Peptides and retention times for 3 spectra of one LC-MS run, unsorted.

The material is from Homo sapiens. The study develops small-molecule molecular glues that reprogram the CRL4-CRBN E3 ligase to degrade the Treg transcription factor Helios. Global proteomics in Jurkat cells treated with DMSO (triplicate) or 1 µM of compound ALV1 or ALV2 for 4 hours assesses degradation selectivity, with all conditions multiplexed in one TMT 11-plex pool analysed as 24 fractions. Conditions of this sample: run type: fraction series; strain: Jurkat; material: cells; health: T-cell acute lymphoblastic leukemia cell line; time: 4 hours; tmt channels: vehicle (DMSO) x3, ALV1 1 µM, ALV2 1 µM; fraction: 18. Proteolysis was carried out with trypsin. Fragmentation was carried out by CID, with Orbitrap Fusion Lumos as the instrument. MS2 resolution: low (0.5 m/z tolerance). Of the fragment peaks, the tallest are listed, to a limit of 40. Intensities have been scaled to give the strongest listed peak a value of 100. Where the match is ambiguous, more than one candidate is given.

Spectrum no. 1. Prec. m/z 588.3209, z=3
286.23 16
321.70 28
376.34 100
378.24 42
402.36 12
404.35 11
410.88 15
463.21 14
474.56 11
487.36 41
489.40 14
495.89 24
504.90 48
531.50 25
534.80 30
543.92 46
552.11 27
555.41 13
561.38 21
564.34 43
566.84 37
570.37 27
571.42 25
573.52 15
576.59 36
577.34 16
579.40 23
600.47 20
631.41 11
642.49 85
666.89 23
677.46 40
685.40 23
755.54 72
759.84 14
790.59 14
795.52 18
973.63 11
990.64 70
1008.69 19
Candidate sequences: {"(tmt)-VNQAIW(diox)LLC(cam)TGAR": "90%"}
Fragment ions: 404.35 = y_4; 564.34 = y_5; 677.46 = y_6; 790.59 = y_7; 1008.69 = y_8; 504.90 = y_8(2+); 561.38 = y_9(2+); 642.49 = b_4; 755.54 = b_5; 973.63 = b_6; 487.36 = b_6(2+); 543.92 = b_7(2+); 600.47 = b_8(2+); 495.89 = y_8-H2O(2+); 534.80 = b_7-H2O(2+); 286.23 = y_3-NH3 or b_3(2+)
RT (min): 176.9

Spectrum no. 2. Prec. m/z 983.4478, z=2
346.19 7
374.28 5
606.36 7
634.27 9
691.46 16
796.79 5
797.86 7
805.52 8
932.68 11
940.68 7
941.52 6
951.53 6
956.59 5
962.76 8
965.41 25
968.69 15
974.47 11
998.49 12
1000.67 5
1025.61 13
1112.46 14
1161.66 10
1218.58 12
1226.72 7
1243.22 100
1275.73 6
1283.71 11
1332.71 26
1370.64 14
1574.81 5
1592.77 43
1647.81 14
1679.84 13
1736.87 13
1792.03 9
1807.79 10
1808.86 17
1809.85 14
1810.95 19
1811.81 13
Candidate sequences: {"(tmt)-GSPYGGGYGSGGGSGGYGSR": "99%"}
Fragment ions: 998.49 = y_12; 1161.66 = y_13; 1218.58 = y_14; 1275.73 = y_15; 1332.71 = y_16; 1592.77 = y_18; 796.79 = y_18(2+); 1679.84 = y_19; 374.28 = b_2; 634.27 = b_4; 691.46 = b_5; 805.52 = b_7; 968.69 = b_8; 1025.61 = b_9; 1226.72 = b_12; 1283.71 = b_13; 1370.64 = b_14; 1647.81 = b_17; 1792.03 = b_19; 1574.81 = y_18-H2O; 951.53 = b_8-NH3; 346.19 = a_2; 606.36 = a_4; 940.68 = a_8; 974.47 = p-H2O(2+)
RT (min): 26.7

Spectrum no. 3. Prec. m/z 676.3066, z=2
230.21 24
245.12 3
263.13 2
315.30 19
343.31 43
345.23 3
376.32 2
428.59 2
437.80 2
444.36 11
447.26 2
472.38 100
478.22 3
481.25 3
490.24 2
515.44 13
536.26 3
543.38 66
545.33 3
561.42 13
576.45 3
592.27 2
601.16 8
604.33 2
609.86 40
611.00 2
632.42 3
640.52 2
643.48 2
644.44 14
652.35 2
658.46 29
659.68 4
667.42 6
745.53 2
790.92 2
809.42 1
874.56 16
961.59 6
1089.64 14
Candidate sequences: {"(tmt)-IEADSESQED": "99%"}
Fragment ions: 263.13 = y_2; 478.22 = y_4; 343.31 = b_1; 472.38 = b_2; 543.38 = b_3; 658.46 = b_4; 745.53 = b_5; 874.56 = b_6; 961.59 = b_7; 1089.64 = b_8; 245.12 = y_2-H2O; 315.30 = a_1; 444.36 = a_2; 515.44 = a_3; 667.42 = p-H2O(2+)
RT (min): 24.7